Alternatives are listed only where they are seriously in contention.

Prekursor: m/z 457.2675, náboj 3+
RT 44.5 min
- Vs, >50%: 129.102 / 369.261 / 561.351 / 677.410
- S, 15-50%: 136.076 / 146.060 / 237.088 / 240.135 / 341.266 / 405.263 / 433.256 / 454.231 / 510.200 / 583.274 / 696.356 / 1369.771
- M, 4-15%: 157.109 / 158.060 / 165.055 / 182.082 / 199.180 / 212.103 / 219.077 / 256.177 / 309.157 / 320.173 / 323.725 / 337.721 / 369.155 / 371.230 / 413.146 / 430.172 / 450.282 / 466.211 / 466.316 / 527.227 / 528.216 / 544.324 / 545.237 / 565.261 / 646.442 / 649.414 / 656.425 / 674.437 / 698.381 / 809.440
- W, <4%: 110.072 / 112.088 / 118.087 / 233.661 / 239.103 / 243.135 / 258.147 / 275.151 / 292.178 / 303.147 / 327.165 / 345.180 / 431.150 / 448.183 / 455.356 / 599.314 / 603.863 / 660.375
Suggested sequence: RYLKIIEKSGY
Estimated confidence: high, 99%
Competing matches: n/a
Modifications: none; Bonds covered: 8 of 10; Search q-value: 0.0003; Protein: AP-1 complex subunit mu-1 (AP1M1, Q9BXS5); Organism: Homo sapiens; Stretches of unproven order: R1-Y2, K8-S9
Marked peaks: y1+ = 182.082 | y2+ = 239.103 | y4+ = 454.231 | y5+ = 583.274 | y6+ = 696.356 | y7+ = 809.440 | b2+ = 320.173 | b3+ = 433.256 | b4+ = 561.351 | b5+ = 674.437 | b5++ = 337.721 | y5-H2O+ = 565.261 | b2-NH3+ = 303.147 | b4-NH3+ = 544.324 | b5-H2O+ = 656.425 | a2+ = 292.178 | a3+ = 405.263 | a5+ = 646.442 | internal EKS-H2O = 327.165 | internal EKS = 345.180 | internal IEK = 371.230 | imm R-NH3 = 112.088 | imm Y = 136.076

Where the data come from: The biological source of the sample is Homo sapiens. Conditions of this sample: extract: MHC class I immunoprecipitated peptides. Prep note: protease digestion skipped. Acquisition was done on orbitrap.